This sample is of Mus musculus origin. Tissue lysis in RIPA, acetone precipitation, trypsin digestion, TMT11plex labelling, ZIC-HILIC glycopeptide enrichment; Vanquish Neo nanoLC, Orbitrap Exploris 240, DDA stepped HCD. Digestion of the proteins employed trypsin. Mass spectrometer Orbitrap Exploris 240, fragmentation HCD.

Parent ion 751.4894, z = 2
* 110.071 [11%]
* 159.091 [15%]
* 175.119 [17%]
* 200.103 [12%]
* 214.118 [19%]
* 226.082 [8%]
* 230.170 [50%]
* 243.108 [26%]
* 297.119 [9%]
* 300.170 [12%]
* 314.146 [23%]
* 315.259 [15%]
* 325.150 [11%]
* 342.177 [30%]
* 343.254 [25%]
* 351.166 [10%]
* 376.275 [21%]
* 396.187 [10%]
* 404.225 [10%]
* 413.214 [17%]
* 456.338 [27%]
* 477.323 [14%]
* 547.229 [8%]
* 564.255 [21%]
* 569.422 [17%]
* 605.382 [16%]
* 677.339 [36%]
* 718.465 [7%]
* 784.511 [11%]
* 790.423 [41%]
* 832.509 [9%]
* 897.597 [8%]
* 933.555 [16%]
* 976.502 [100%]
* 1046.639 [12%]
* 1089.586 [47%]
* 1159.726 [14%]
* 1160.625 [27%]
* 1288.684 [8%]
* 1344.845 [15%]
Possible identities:
1. [+229.1629]-ILLTNIQTK[+229.1629] (99%)
Theoretical neutral mass: 1500.9645 Da
Precursor mass error: -0.2 ppm
Bonds covered: 8 of 8
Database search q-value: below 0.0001
Protein: Bifunctional coenzyme A synthase (Coasy, Q9DBL7)
Position in protein: 85-93
Taxon: Mus musculus
Precursor neutral mass: 1500.964 Da
Fragment assignments: 230.170 whole tag; 456.338 b2+; 343.254 b1+; 376.275 y1+; 569.422 b3+; 933.555 y6+; 605.382 y3+; 315.259 a1+; 477.323 y2+; 1159.726 y8+; 1046.639 y7+; 784.511 b5+; 832.509 y5+; 897.597 b6+; 718.465 y4+